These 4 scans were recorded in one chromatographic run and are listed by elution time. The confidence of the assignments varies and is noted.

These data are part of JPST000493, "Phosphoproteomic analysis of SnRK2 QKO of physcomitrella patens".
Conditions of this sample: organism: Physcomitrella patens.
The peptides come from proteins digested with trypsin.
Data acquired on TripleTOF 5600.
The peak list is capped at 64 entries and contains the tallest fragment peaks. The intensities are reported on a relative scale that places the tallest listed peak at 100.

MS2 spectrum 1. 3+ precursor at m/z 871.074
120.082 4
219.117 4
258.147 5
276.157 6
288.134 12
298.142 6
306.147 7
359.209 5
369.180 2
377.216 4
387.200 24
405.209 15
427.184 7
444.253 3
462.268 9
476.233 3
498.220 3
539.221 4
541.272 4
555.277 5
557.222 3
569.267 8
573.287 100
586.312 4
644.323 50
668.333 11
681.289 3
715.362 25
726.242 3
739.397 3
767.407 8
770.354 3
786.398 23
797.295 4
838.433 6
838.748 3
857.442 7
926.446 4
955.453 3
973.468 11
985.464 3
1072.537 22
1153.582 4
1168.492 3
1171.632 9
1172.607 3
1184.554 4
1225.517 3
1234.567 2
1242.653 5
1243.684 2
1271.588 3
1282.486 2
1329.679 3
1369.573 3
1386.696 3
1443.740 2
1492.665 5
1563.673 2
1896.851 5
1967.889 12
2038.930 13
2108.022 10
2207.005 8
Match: FASVPSGGGGGVVVASGGGS(ph)SAAAAPAEEK
Match probability: 65%
Alternatives: FASVPSGGGGGVVVASGGGSS(ph)AAAAPAEEK (35%)
Too few site-determining ions to place the modification firmly.
Annotated peaks for the first candidate:
573.287 y5
644.323 y6
715.362 y7
387.200 b4-H2O
786.398 y8
1072.537 b13
405.209 b4
2038.930 b25
1967.889 b24
288.134 b3-H2O
973.468 b12
1171.632 b14
2207.005 b27
427.184 int. PAEE
306.147 b3
857.442 y9
298.142 int. PAE
276.157 y2
258.147 y2-H2O
1896.851 b23
1242.653 b15
555.277 y5-H2O
120.082 immonium F
219.117 b2
1184.554 y14-H3PO4
1153.582 b14-H2O
926.446 y21^2
1225.517 y13
1369.573 y15
1329.679 b16
1271.588 y15-H3PO4
1386.696 b17
955.453 b12-H2O
1168.492 y12
476.233 y4
1443.740 b18
369.180 int. APAE

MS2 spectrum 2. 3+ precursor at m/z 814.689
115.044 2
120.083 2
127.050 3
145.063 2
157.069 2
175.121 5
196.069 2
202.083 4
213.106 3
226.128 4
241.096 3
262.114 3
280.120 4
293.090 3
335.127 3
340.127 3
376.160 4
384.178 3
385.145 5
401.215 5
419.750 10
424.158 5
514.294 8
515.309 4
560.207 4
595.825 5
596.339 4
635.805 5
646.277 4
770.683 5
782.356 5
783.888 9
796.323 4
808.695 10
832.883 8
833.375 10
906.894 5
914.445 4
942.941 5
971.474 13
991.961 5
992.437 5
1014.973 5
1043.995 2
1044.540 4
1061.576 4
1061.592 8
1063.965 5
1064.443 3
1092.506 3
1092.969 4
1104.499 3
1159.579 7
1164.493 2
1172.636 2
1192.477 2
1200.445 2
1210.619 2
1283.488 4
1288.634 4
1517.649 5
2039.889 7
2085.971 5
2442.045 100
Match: GGSGGSGGNFFNDEPGS(ph)PARLPER
Match probability: 99%
Modified residues: phosphorylation on S17 | Monoisotopic mass: 2441.0397 Da | Cleavages seen: 11 of 23
Annotated peaks:
2442.045 prec
971.474 y18-H3PO4^2
419.750 y7^2
808.695 prec-H2O^3
783.888 y14-H3PO4^2
1061.592 y10-H3PO4
514.294 y4
832.883 y14^2
2039.889 y18
1159.579 y10
385.145 b6-H2O
175.121 y1
595.825 y11-H3PO4^2
942.941 y17-H3PO4^2
2085.971 y20-H3PO4
401.215 y3
635.805 y11-H2O^2
1014.973 y19-H3PO4^2
1063.965 y19^2
1517.649 y13
914.445 y16-H3PO4^2
1283.488 b14
202.083 b3
376.160 int. GGNF
241.096 b4-H2O
1164.493 y22^2
120.083 immonium F

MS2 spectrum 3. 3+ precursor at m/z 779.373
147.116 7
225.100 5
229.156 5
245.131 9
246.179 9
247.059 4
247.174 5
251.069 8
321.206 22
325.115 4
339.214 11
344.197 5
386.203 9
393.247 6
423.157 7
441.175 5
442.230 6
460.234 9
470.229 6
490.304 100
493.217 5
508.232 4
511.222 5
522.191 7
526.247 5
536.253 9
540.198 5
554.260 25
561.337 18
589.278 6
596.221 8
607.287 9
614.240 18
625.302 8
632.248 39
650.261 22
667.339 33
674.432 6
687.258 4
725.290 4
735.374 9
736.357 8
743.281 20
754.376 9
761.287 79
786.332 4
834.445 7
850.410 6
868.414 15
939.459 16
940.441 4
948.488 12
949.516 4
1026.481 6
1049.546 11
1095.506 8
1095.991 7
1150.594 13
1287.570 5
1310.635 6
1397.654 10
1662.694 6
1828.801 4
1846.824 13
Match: HSDTIISNASC(cam)TTNC(cam)LAPFVK
Match probability: 99%
Modified residues: carbamidomethylation on C11 and carbamidomethylation on C15 | Monoisotopic mass: 2335.0937 Da | Cleavages seen: 18 of 20
Annotated peaks:
490.304 y4
667.339 b6
554.260 b5
561.337 y5
939.459 b9
868.414 b8
1150.594 y10
1846.824 b17
948.488 y8
1049.546 y9
1397.654 y12
246.179 y2
536.253 b5-H2O
245.131 int. PF
386.203 int. ISNA
754.376 b7
1095.506 b20^2
736.357 b7-H2O
423.157 b4-H2O
834.445 y7
1026.481 b10
1310.635 y11
470.229 b9^2
674.432 y6
1662.694 b15
393.247 y3
850.410 b8-H2O
229.156 y2-NH3
225.100 b2
344.197 int. PFV
1287.570 b12
441.175 b4
1828.801 b17-H2O

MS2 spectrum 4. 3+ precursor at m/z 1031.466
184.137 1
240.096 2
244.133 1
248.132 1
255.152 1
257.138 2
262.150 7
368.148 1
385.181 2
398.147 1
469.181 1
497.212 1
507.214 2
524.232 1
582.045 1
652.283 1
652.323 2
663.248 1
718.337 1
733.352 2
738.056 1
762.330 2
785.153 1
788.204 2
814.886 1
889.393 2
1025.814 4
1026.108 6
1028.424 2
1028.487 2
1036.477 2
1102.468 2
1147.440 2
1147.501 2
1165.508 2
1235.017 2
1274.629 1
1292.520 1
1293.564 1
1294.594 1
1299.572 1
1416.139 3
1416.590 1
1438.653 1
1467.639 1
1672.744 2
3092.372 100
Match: (pyro)-QQQQQHQFEQQNHQQQQQQQFDSR
Match probability: 90%
Modified residues: cyclisation to pyroglutamate on the N-terminus | Monoisotopic mass: 3091.3629 Da | Cleavages seen: 7 of 23
Annotated peaks:
3092.372 prec
262.150 y2
1416.139 b22^2
240.096 b2
1672.744 b13
889.393 b7
1147.501 b9-H2O
1165.508 b9
507.214 y4-NH3
1036.477 b8
1293.564 b10